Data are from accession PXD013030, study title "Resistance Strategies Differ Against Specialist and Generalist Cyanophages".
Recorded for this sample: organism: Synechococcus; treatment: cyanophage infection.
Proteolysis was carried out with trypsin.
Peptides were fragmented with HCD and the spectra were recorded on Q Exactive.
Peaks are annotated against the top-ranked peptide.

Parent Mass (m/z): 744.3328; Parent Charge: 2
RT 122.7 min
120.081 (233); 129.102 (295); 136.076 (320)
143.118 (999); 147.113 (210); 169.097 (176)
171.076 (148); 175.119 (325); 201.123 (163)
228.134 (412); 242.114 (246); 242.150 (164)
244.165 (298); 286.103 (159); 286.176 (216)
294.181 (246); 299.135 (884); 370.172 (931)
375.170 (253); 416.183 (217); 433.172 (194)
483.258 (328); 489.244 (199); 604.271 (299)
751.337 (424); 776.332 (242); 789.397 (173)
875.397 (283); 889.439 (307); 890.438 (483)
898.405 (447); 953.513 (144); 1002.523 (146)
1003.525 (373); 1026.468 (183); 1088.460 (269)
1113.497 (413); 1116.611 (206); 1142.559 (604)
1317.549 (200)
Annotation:
175.119  y1
489.244  y4
604.271  y5
751.337  y6
898.405  y7
1026.468  y8
1113.497  y9
1317.549  y11
228.134  b2
375.170  b3
143.118  a1
120.081  imm F
Best candidate: [Carbamidomethyl]-LGM[Oxidation]SQFFDEQGR (prob. 0.85); or none of these (prob. 0.15)
Molecular formula: C63H94N18O22S | Calculated mass: 1486.6511 Da | Precursor mass error: -0.0 ppm | Bond coverage: 9 of 11 | Neutral mass: 1486.651 Da